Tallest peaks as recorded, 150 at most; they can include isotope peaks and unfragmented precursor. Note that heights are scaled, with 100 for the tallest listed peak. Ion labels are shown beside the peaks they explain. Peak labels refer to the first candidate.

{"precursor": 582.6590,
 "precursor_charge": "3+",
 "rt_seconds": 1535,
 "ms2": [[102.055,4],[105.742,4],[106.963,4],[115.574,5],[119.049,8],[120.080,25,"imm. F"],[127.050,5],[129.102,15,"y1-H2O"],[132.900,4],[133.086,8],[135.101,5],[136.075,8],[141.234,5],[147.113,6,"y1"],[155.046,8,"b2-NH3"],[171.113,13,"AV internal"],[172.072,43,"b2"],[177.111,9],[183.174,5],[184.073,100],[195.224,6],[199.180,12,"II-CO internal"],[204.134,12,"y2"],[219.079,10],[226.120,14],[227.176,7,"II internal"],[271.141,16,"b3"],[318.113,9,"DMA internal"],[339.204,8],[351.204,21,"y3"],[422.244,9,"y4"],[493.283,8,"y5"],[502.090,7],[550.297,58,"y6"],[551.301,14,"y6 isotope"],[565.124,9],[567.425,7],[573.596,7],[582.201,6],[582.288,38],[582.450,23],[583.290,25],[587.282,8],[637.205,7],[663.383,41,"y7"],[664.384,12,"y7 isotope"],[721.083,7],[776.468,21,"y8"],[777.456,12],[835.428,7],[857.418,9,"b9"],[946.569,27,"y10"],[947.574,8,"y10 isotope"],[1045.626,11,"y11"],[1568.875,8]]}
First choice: GNVIDMAVGIIIGAAFGK (99%)
Modifications: none; Molecular formula: C79H132N20O22S; Theoretical neutral mass: 1744.9546 Da; Matched intensity: 51%; Precursor neutral mass: 1744.955 Da; Stretches of unproven order: G1-N2, I4-A7

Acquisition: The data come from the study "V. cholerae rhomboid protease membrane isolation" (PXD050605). Sample organism: Vibrio cholerae O1 biovar El Tor str. N16961. Conditions of this sample: strain: N16961; material: membrane fraction; fraction: gel band 10. Digest: trypsin. The spectra were recorded on Orbitrap Fusion Lumos.